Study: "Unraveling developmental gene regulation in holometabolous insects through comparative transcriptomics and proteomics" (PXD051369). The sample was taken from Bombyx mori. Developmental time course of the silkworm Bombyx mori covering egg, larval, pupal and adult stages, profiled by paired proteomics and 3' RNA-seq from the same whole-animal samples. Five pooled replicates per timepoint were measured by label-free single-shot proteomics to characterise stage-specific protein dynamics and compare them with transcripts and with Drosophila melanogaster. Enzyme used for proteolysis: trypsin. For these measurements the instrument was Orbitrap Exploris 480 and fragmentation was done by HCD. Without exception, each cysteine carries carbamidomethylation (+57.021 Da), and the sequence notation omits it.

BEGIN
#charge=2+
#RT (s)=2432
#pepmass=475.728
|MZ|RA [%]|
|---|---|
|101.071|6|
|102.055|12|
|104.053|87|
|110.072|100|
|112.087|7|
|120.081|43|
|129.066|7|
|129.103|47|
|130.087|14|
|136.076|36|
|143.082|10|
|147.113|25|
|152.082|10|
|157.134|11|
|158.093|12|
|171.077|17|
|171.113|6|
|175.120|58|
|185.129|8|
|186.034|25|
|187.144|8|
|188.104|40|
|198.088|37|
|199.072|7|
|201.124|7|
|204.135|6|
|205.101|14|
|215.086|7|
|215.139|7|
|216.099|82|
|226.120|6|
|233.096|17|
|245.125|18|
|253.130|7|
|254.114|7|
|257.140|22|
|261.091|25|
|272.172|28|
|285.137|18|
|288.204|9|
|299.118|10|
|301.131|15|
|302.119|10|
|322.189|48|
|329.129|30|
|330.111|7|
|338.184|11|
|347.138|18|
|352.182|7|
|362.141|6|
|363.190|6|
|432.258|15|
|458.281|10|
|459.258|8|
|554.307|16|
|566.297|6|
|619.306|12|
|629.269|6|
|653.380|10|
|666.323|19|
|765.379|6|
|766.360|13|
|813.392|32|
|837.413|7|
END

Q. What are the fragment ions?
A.
H immonium	110.072
y1	175.120
y2	322.189
F immonium	120.081
y6	813.392
a2	257.140
y5	666.323
b2	285.137
y1-NH3	158.093
R-NH3 immonium	112.087
Q immonium	101.071
b5	629.269

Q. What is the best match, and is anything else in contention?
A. HFQTDFR
Est. probability: 90%

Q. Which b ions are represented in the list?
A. b2 and b5.

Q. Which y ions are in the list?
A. y1, y2, y5 and y6.